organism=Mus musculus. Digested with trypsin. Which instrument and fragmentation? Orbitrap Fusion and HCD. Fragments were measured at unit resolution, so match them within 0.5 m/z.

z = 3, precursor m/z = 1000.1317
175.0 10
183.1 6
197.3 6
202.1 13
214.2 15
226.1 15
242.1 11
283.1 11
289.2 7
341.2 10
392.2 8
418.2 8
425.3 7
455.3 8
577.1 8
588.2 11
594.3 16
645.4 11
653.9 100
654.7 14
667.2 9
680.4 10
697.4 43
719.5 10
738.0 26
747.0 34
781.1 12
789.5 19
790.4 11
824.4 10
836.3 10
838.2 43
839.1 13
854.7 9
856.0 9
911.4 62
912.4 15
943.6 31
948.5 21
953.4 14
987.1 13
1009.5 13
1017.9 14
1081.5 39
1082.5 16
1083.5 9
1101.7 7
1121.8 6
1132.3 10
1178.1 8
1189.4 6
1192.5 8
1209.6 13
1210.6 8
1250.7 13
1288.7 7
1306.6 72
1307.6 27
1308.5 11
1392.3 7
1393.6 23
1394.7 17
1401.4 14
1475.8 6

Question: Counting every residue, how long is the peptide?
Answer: The peptide has 28 residues.

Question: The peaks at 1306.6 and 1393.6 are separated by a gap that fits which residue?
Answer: Taking the difference yields 87.0, in agreement with serine (S), residue mass 87.0.

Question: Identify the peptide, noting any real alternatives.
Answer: QLVNNKDTTSFEDISPQGISDDSSTGSR (very high, 99%)

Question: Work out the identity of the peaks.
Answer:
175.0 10 y1+
183.1 6 unassigned
197.3 6 unassigned
202.1 13 unassigned
214.2 15 a2+
226.1 15 unassigned
242.1 11 b2+
283.1 11 unassigned
289.2 7 unassigned
341.2 10 b3+
392.2 8 unassigned
418.2 8 unassigned
425.3 7 unassigned
455.3 8 b4+
577.1 8 unassigned
588.2 11 unassigned
594.3 16 y6+
645.4 11 unassigned
653.9 100 y13++
654.7 14 unassigned
667.2 9 unassigned
680.4 10 b6-NH3+
697.4 43 b6+ or y14++
719.5 10 unassigned
738.0 26 unassigned
747.0 34 b13++
781.1 12 unassigned
789.5 19 unassigned
790.4 11 unassigned
824.4 10 y8+
836.3 10 unassigned
838.2 43 b15-H2O++
839.1 13 unassigned
854.7 9 unassigned
856.0 9 unassigned
911.4 62 y9+
912.4 15 y9+ isotope
943.6 31 unassigned
948.5 21 unassigned
953.4 14 unassigned
987.1 13 unassigned
1009.5 13 unassigned
1017.9 14 unassigned
1081.5 39 y11+
1082.5 16 y11+ isotope
1083.5 9 unassigned
1101.7 7 b10+
1121.8 6 unassigned
1132.3 10 unassigned
1178.1 8 unassigned
1189.4 6 unassigned
1192.5 8 y12-NH3+
1209.6 13 y12+
1210.6 8 y12+ isotope
1250.7 13 unassigned
1288.7 7 y13-H2O+
1306.6 72 y13+
1307.6 27 y13+ isotope
1308.5 11 unassigned
1392.3 7 unassigned
1393.6 23 y14+
1394.7 17 y14+ isotope
1401.4 14 unassigned
1475.8 6 b13-NH3+

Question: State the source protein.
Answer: Girdin (Ccdc88a, Q5SNZ0), residues 1553 to 1580 (shared; other genes: 1).